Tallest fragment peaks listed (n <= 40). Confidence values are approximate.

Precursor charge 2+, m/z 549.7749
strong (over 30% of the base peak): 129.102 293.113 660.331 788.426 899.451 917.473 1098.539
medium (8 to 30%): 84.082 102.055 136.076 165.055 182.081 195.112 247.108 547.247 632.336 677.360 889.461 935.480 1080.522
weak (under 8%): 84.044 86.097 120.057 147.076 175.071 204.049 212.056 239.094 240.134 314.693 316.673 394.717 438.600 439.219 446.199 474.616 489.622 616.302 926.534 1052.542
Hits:
#1 SSDRTIKEY, 99%
Calculated monoisotopic mass: 1097.5353 Da
Intensity explained: 72%
Bonds covered: 6 of 8
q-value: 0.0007
Measured neutral mass: 1097.535 Da
Order not fixed by the main ion series: D3-R4
Annotation: 84.04 imm(E-H2O), 84.08 imm(K-NH3), 86.10 imm(L/I), 102.06 imm(E), 136.08 imm(Y), 147.08 a2, 175.07 b2, 182.08 y1, 293.11 y2-H2O, 394.72 b7^2+, 439.22 y3, 446.20 b4, 547.25 b5, 632.34 a6, 660.33 b6, 788.43 b7, 899.45 b8-H2O, 917.47 b8, 1098.54 precursor

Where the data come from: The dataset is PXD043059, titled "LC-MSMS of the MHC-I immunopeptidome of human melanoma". Taxon: Homo sapiens. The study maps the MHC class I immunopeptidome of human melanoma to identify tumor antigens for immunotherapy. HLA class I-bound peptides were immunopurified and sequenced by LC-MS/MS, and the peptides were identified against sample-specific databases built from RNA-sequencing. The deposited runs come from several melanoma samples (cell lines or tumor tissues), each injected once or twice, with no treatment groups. Sample conditions: extract: MHC class I immunoprecipitated peptides. Protease treatment was omitted before the peptides were measured. Spectra were acquired on orbitrap.